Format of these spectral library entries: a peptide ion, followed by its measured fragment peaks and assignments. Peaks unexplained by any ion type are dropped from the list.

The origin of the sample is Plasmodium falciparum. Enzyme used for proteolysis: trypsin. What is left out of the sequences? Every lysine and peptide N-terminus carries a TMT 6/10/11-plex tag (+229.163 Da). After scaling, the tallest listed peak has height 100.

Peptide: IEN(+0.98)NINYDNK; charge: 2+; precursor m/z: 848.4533
picco 136.075 int. 4 (imm Y)
picco 230.170 int. 100 (cleaved tag)
picco 315.259 int. 20 (a_1)
picco 343.254 int. 23 (b_1)
picco 376.275 int. 17 (y_1)
picco 444.301 int. 6 (a_2)
picco 472.296 int. 26 (b_2)
picco 473.291 int. 6 (y_2-NH3)
picco 490.318 int. 49 (y_2)
picco 587.323 int. 71 (b_3)
picco 605.344 int. 10 (y_3)
picco 701.365 int. 12 (b_4)
picco 768.408 int. 9 (y_4)
picco 786.449 int. 3 (a_5)
picco 814.446 int. 4 (b_5)
picco 839.445 int. 6 (parent-H2O^2+)
picco 839.935 int. 9 (parent-NH3^2+)
picco 865.418 int. 1 (y_5-NH3)
picco 882.450 int. 11 (y_5)
picco 928.492 int. 7 (b_6)
picco 995.534 int. 5 (y_6)
picco 1091.557 int. 4 (b_7)
picco 1092.551 int. 6 (y_7-NH3)
picco 1109.577 int. 36 (y_7)
picco 1178.584 int. 2 (a_8)
picco 1206.583 int. 15 (b_8)
picco 1224.603 int. 11 (y_8)
picco 1353.643 int. 9 (y_9)
P(correct): 99%

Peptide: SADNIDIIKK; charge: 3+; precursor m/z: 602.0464
picco 230.170 int. 100 (cleaved tag)
picco 289.207 int. 11 (a_1)
picco 317.201 int. 5 (b_1)
picco 367.270 int. 4 (y_2^2+)
picco 376.275 int. 36 (y_1)
picco 388.238 int. 2 (b_2)
picco 423.811 int. 5 (y_3^2+)
picco 480.354 int. 34 (y_4^2+)
picco 503.266 int. 17 (b_3)
picco 596.040 int. 4 (parent-H2O^3+)
picco 596.369 int. 4 (parent-NH3^3+)
picco 617.308 int. 7 (b_4)
picco 651.430 int. 11 (y_7^2+)
picco 714.919 int. 5 (b_9^2+)
picco 730.390 int. 4 (b_5)
picco 733.533 int. 3 (y_2)
picco 845.417 int. 21 (b_6)
picco 846.614 int. 2 (y_3)
picco 958.499 int. 4 (b_7)
picco 1074.724 int. 2 (y_5)
P(correct): 99%

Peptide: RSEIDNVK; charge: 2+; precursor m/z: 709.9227
picco 112.087 int. 7 (imm R-NH3)
picco 230.170 int. 62 (cleaved tag)
picco 376.275 int. 32 (y_1)
picco 386.272 int. 12 (b_1)
picco 475.344 int. 6 (y_2)
picco 589.385 int. 44 (y_3)
picco 602.345 int. 6 (b_3)
picco 700.913 int. 27 (parent-H2O^2+)
picco 701.408 int. 100 (parent-NH3^2+)
picco 704.412 int. 6 (y_4)
picco 715.432 int. 3 (b_4)
picco 813.427 int. 9 (b_5-NH3)
picco 817.499 int. 6 (y_5)
picco 830.455 int. 58 (b_5)
picco 927.477 int. 2 (b_6-NH3)
picco 944.499 int. 3 (b_6)
picco 946.539 int. 2 (y_6)
picco 1015.568 int. 8 (y_7-H2O)
picco 1033.575 int. 12 (y_7)
picco 1043.566 int. 6 (b_7)
P(correct): 99%

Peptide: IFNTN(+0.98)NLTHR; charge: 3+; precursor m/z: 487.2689
picco 110.071 int. 15 (imm H)
picco 112.087 int. 2 (imm R-NH3)
picco 120.081 int. 18 (imm F)
picco 156.592 int. 3 (y_2^2+)
picco 158.092 int. 3 (y_1-NH3)
picco 175.119 int. 28 (y_1)
picco 199.071 int. 1 (internal-TN(+0.98)-H2O)
picco 207.116 int. 3 (y_3^2+)
picco 215.139 int. 1 (internal-LT)
picco 217.081 int. 2 (internal-TN(+0.98))
picco 230.077 int. 2 (internal-N(+0.98)N)
picco 230.170 int. 100 (cleaved tag)
picco 239.113 int. 5 (internal-TH)
picco 262.118 int. 1 (internal-FN)
picco 263.658 int. 1 (y_4^2+)
picco 294.167 int. 2 (y_2-H2O)
picco 295.151 int. 4 (y_2-NH3)
picco 312.177 int. 13 (y_2)
picco 315.259 int. 9 (a_1)
picco 343.253 int. 32 (b_1)
picco 395.214 int. 1 (y_3-H2O)
picco 396.198 int. 3 (y_3-NH3)
picco 413.225 int. 27 (y_3)
picco 462.327 int. 3 (a_2)
picco 490.322 int. 28 (b_2)
picco 526.309 int. 8 (y_4)
picco 576.369 int. 3 (a_3)
picco 604.365 int. 20 (b_3)
picco 623.325 int. 4 (y_5-NH3)
picco 640.351 int. 13 (y_5)
picco 677.415 int. 2 (a_4)
picco 687.401 int. 2 (b_4-H2O)
picco 705.413 int. 3 (b_4)
picco 738.351 int. 3 (y_6-NH3)
picco 755.378 int. 5 (y_6)
picco 802.427 int. 1 (b_5-H2O)
picco 803.411 int. 2 (b_5-NH3)
picco 820.438 int. 10 (b_5)
picco 856.424 int. 2 (y_7)
picco 916.469 int. 1 (b_6-H2O)
picco 917.455 int. 2 (b_6-NH3)
picco 934.481 int. 5 (b_6)
P(correct): 99%

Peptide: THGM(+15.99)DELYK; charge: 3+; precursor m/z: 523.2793
picco 102.055 int. 6 (imm E)
picco 110.071 int. 18 (imm H)
picco 136.076 int. 23 (imm Y)
picco 205.064 int. 4 (internal-GM(+15.99))
picco 217.082 int. 2 (internal-DE-CO)
picco 230.170 int. 48 (cleaved tag)
picco 234.642 int. 40 (b_2^2+)
picco 245.077 int. 6 (internal-DE)
picco 263.069 int. 3 (internal-M(+15.99)D)
picco 263.152 int. 57 (b_3^2+)
picco 270.172 int. 2 (y_2^2+)
picco 303.222 int. 3 (a_1)
picco 320.091 int. 4 (internal-GM(+15.99)D)
picco 331.217 int. 14 (b_1)
picco 336.670 int. 22 (b_4^2+)
picco 358.161 int. 2 (internal-DEL)
picco 376.275 int. 70 (y_1)
picco 385.179 int. 2 (b_5-H2O^2+)
picco 394.183 int. 76 (b_5^2+)
picco 440.281 int. 8 (a_2)
picco 449.701 int. 2 (b_6-H2O^2+)
picco 450.266 int. 2 (b_2-H2O)
picco 458.705 int. 32 (b_6^2+)
picco 468.276 int. 21 (b_2)
picco 515.246 int. 2 (b_7^2+)
picco 525.298 int. 17 (b_3)
picco 539.339 int. 100 (y_2)
picco 608.335 int. 4 (b_4-CH4SO)
picco 652.422 int. 31 (y_3)
picco 672.332 int. 2 (b_4)
picco 723.360 int. 12 (b_5-CH4SO)
picco 763.454 int. 8 (y_4-H2O)
picco 781.464 int. 7 (y_4)
picco 787.360 int. 3 (b_5)
picco 852.402 int. 6 (b_6-CH4SO)
picco 896.489 int. 7 (y_5)
picco 916.403 int. 4 (b_6)
P(correct): 99%